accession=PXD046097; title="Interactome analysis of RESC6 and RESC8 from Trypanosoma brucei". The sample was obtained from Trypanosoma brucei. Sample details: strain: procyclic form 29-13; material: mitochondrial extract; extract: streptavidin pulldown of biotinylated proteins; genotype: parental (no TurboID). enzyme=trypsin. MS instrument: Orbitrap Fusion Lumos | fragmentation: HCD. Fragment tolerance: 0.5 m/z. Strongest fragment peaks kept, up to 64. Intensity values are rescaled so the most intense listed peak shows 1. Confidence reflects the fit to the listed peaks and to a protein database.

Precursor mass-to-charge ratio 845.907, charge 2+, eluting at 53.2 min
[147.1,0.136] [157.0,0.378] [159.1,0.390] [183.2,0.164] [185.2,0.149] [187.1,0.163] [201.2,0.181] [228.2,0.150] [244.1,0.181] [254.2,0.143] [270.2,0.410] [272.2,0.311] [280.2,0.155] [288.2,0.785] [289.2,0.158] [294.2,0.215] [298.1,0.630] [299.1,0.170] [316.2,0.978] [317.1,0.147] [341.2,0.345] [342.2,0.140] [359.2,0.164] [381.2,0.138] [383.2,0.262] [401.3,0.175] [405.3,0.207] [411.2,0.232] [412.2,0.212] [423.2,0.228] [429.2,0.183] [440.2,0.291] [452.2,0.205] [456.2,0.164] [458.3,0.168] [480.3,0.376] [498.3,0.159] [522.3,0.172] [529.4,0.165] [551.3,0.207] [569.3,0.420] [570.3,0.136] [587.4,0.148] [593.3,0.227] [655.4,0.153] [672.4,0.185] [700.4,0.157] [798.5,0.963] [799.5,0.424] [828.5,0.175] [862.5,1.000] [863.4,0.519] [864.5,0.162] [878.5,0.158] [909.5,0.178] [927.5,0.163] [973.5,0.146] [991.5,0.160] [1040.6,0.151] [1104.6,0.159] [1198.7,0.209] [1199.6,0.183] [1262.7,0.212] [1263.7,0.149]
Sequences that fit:
1. EWISALEPGDAVEM(ox)K [99%]
PTMs: oxidation on M14
Calculated mass: 1689.7920 Da
Matched intensity: 50%
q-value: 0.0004
Protein: fumarate reductase (NADH) (Tb05.28F8.460, Q57W38)
Location: 964-978
Order not fixed by the main ion series: E1-W2, S4-A5, G9-D10
Labelled peaks: 147.1 y1; 159.1 imm W; 288.2 a2; 294.2 y2; 298.1 b2-H2O; 316.2 b2; 383.2 y7²⁺; 401.3 a3; 405.3 y3-H2O; 411.2 b3-H2O; 423.2 y3; 429.2 b3; 498.3 b4-H2O; 522.3 y4; 569.3 b5-H2O; 570.3 b5-H2O 13C; 587.4 b5; 593.3 y5; 672.4 a6; 700.4 b6; 862.5 y8; 863.4 y8 13C; 973.5 y9-H2O; 991.5 y9; 1104.6 y10; 1262.7 y12; 1263.7 y12 13C